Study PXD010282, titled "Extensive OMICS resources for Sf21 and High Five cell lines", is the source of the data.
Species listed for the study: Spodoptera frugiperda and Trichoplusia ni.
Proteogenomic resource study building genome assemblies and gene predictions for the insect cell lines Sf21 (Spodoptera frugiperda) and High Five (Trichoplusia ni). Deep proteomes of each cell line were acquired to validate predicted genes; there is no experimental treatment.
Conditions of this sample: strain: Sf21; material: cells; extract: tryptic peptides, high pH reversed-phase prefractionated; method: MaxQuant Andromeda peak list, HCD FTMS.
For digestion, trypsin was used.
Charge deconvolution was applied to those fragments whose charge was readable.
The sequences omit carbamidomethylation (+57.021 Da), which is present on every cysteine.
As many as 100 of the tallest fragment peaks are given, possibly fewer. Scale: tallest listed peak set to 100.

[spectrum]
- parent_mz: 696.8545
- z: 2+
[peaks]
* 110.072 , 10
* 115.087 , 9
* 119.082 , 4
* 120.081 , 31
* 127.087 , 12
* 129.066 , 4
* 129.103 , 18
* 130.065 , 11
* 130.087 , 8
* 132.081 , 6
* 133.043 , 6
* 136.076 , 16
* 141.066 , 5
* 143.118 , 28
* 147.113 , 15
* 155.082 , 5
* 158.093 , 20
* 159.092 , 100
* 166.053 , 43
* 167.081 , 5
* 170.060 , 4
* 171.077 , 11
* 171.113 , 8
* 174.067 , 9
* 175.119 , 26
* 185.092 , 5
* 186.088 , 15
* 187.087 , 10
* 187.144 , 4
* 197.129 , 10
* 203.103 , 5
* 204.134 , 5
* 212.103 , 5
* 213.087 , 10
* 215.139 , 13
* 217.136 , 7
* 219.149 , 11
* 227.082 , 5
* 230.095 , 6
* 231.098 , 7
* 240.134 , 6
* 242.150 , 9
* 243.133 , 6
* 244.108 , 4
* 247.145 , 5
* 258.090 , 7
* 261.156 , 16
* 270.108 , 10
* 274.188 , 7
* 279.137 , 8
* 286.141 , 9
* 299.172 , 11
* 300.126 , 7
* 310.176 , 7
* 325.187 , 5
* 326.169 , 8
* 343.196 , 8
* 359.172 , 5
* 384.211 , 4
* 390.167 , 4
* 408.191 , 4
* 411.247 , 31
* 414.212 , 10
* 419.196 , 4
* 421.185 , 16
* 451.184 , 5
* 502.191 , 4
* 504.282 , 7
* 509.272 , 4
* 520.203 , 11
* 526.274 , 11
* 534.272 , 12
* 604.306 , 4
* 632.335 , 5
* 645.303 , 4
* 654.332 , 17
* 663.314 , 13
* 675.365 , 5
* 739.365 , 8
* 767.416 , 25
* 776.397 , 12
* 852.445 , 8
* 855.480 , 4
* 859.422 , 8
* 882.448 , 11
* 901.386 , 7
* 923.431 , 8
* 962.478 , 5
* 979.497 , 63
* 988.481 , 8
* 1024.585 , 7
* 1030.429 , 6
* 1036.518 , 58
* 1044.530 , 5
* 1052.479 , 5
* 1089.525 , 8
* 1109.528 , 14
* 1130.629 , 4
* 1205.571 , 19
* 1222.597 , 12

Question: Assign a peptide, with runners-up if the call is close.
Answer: GIWGPDLQDHVR (99%)

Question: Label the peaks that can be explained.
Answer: 175.119 = y1+, 274.188 = y2+, 411.247 = y3+, 526.274 = y4+, 654.332 = y5+, 767.416 = y6+, 384.211 = y6++, 882.448 = y7+, 979.497 = y8+, 1036.518 = y9+, 1222.597 = y10+, 171.113 = b2+, 414.212 = b4+, 158.093 = y1-NH3+, 962.478 = y8-NH3+, 1205.571 = y10-NH3+, 143.118 = a2+, 127.087 = int GP-CO, 155.082 = int GP, 185.092 = int PD-CO, 213.087 = int PD, 242.150 = int LQ, 244.108 = int WG, 270.108 = int GPD, 326.169 = int PDL, 110.072 = imm. H, 159.092 = imm. W

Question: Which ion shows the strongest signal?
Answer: m/z 159.092, ion imm. W, the immonium ion of tryptophan.

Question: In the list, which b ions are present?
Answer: b2 and b4.